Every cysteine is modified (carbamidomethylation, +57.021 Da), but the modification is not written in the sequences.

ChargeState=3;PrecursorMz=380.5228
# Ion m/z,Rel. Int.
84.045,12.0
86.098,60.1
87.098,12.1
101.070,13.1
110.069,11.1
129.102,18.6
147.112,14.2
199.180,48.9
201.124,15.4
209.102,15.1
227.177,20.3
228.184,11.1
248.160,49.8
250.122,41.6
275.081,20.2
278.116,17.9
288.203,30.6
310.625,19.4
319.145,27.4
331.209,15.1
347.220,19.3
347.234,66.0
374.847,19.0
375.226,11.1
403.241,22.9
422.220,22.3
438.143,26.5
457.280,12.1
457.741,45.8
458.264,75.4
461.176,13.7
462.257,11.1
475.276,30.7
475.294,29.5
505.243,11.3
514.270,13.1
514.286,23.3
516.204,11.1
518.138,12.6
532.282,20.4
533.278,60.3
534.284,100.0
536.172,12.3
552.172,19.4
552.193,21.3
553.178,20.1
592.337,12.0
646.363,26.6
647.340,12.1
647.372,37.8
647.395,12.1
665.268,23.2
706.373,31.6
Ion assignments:
mz,ion
147.11,y1
248.16,y2
347.23,y3
475.29,y4
278.12,b2
438.14,b3
552.19,b4
665.27,b5
129.10,y1-H2O
457.28,y4-H2O
458.26,y4-NH3
250.12,a2
374.85,p-NH3 3+
84.05,immonium Q-NH3
86.10,immonium L/I
101.07,immonium Q
Shortlist:
1. NYCNIQVTK	0.99
PTMs: only the fixed ones
Elemental formula: C48H78N14O16S
Calculated mass: 1138.5441 Da
Matched intensity: 37%
Backbone bonds with an ion: 7 of 8
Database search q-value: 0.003
Protein match: Coatomer subunit delta (ARCN1, P48444)
Residues: 477-485
Organism: Homo sapiens
Neutral mass: 1138.547 Da
Order not fixed by the main ion series: N1-Y2

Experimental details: Source organism: Homo sapiens. Shotgun proteome profiling of a human induced pluripotent stem cell line using a long monolithic silica C18 column without prefractionation. Replicate injections were measured to build a protein database; no experimental comparison is designed. Sample conditions: material: induced pluripotent stem cells; strain: 32R1-P32. Peptides were generated by digestion with trypsin. Run on TripleTOF 5600.